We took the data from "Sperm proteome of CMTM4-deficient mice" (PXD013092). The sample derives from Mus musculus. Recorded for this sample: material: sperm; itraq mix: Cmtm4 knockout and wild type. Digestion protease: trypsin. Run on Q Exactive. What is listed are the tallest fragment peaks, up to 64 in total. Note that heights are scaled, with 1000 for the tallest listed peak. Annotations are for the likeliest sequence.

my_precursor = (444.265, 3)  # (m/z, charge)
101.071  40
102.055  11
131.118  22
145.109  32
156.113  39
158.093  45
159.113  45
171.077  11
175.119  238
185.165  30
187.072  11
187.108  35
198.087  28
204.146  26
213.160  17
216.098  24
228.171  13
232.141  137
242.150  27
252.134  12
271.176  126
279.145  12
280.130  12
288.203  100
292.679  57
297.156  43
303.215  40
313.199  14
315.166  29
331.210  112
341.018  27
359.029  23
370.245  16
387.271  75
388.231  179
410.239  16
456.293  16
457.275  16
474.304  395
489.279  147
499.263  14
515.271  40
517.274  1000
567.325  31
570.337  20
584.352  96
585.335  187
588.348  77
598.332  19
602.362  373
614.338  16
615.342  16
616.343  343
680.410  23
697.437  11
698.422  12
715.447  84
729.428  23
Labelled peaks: 175.119 [y1 +R], 288.203 [y2 +L], 387.271 [y3 +V], 474.304 [y4 +S], 602.362 [y5 +Q], 715.447 [y6 +L], 232.141 [b1 +[+144.1021]-S], 331.210 [b2 +V], 388.231 [b3 +G], 517.274 [b4 +E], 616.343 [b5 +V], 729.428 [b6 +L], 158.093 [y1-NH3], 271.176 [y2-NH3], 370.245 [y3-NH3], 456.293 [y4-H2O], 457.275 [y4-NH3], 584.352 [y5-H2O], 585.335 [y5-NH3], 292.679 [y5-H2O^2+], 697.437 [y6-H2O], 698.422 [y6-NH3], 313.199 [b2-H2O], 499.263 [b4-H2O], 598.332 [b5-H2O], 204.146 [a1], 303.215 [a2], 489.279 [a4], 588.348 [a5], 159.113 [int. SV-CO], 185.165 [int. VL-CO], 187.072 [int. GE], 187.108 [int. SV], 198.087 [int. QS-H2O], 213.160 [int. VL], 216.098 [int. QS], 242.150 [int. LQ], 297.156 [int. QSV-H2O], 315.166 [int. QSV], 101.071 [Q immonium], 102.055 [E immonium], 145.109 [cleaved tag]
Proposed peptide: [+144.1021]-SVGEVLQSVLR [secure, 99%]
Theoretical neutral mass: 1329.7738 Da; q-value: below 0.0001; Protein: A-kinase anchor protein 3 (Akap3, O88987); Organism: Mus musculus; Observed mass: 1329.773 Da